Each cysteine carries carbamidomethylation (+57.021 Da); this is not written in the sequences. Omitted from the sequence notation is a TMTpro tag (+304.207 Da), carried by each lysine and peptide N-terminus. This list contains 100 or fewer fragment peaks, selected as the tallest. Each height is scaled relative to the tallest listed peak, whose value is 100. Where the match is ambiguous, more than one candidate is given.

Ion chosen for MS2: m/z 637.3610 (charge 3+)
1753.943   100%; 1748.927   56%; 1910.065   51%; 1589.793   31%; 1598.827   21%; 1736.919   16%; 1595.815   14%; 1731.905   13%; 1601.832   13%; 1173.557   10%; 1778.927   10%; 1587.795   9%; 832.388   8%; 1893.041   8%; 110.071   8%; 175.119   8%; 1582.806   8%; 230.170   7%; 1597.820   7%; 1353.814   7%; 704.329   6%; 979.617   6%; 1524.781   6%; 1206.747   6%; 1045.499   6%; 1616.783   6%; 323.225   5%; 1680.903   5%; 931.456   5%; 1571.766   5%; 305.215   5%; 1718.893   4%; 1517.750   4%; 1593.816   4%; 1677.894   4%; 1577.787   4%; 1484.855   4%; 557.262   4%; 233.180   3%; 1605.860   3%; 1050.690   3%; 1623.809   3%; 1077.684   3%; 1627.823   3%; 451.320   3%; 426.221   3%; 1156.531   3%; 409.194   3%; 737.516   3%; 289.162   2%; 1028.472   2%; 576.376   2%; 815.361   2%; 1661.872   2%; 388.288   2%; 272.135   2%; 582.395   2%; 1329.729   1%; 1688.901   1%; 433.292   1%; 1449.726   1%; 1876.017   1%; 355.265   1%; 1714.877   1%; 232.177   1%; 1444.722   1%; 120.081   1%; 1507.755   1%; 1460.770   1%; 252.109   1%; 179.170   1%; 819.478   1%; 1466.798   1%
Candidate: KQNVQFMHNR (high)
Modifications: only the fixed ones
Chemical formula: C71[13C]14H138N22[15N]4O21S
Mass error: +0.5 ppm
Matched intensity: 28%
Bonds covered: 9 of 9
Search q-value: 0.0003
Protein's organism: Rattus norvegicus
Fragment ions: y1 (175.12), y2 (289.16), y3 (426.22), y4 (557.26), y5 (704.33), y6 (832.39), y7 (931.46), y8 (1045.50), y9 (1173.56), b1 (737.52), b2(2+) (433.29), b3 (979.62), b5 (1206.75), b6 (1353.81), b7 (1484.86), y2-NH3 (272.14), y3-NH3 (409.19), y6-NH3 (815.36), y8-NH3 (1028.47), y9-NH3 (1156.53), prec (1910.07), imm(H) (110.07), imm(F) (120.08), whole tag (305.22)

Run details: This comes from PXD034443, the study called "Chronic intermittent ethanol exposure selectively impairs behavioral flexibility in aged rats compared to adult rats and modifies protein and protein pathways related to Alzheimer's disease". In terms of species, the sample is from Rattus norvegicus. The protein sample was treated with trypsin for digestion. Run on Q Exactive HF.